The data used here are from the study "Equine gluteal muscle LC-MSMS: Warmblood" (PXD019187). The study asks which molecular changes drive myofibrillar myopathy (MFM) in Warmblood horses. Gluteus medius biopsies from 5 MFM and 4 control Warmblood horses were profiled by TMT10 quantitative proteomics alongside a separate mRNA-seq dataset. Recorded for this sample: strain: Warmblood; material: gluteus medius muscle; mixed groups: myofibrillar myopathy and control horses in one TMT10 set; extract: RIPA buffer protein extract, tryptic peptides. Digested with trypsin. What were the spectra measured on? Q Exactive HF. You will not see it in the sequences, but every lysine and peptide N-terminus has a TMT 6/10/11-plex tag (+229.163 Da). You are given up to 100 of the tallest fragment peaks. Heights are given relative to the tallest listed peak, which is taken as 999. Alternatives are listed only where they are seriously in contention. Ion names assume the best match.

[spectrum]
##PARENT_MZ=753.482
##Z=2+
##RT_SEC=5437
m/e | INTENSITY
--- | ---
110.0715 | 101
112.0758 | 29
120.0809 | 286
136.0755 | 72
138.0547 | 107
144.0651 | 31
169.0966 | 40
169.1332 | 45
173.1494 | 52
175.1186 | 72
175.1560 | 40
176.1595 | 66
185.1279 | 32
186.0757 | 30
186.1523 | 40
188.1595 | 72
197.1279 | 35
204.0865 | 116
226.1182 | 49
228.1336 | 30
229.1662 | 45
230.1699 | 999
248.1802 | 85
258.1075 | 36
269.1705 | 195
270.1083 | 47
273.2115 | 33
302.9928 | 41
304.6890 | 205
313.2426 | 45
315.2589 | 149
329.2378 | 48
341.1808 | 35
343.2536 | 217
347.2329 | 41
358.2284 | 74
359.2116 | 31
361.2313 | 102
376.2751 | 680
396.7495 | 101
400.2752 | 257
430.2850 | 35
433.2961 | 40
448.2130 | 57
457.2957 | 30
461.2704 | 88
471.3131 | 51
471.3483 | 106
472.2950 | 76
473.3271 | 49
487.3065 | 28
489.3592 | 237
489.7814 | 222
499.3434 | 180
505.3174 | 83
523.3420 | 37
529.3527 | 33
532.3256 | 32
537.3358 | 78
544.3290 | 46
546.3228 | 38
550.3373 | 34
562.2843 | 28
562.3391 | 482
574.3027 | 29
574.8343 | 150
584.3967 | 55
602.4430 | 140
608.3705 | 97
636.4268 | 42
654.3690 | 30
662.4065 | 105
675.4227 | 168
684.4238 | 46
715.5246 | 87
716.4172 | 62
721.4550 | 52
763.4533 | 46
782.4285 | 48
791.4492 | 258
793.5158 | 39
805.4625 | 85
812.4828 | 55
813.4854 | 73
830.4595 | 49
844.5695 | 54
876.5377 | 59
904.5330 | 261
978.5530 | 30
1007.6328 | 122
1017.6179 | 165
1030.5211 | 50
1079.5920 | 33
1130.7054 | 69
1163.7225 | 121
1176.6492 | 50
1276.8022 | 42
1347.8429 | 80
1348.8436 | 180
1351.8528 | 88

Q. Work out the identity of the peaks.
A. 376.2751 y1 +K | 489.3592 y2 +L | 602.4430 y3 +L | 715.5246 y4 +L | 844.5695 y5 +E | 1007.6328 y6 +Y | 1163.7225 y8 +GV | 343.2536 b1 +L | 400.2752 b2 +G | 499.3434 b3 +V | 662.4065 b4 +Y | 791.4492 b5 +E | 904.5330 b6 +L | 1017.6179 b7 +L | 1130.7054 b8 +L | 315.2589 a1 | 471.3483 a3 | 763.4533 a5 | 876.5377 a6 | 136.0755 imm. Y | 230.1699 cleaved tag

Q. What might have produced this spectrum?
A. LGVYELLLK
Estimated confidence: 99%

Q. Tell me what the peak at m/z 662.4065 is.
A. The ion observed at m/z 662.4065 is b4. It represents the first 4 residues (LGVY), charge 1+.

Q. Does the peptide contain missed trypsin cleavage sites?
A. Zero missed sites.

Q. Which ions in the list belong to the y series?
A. y1, y2, y3, y4, y5, y6 and y8.

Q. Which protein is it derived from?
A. Inter-alpha-trypsin inhibitor heavy chain 4 (ITIH4, A0A3Q2H3F6), residues 230 to 238.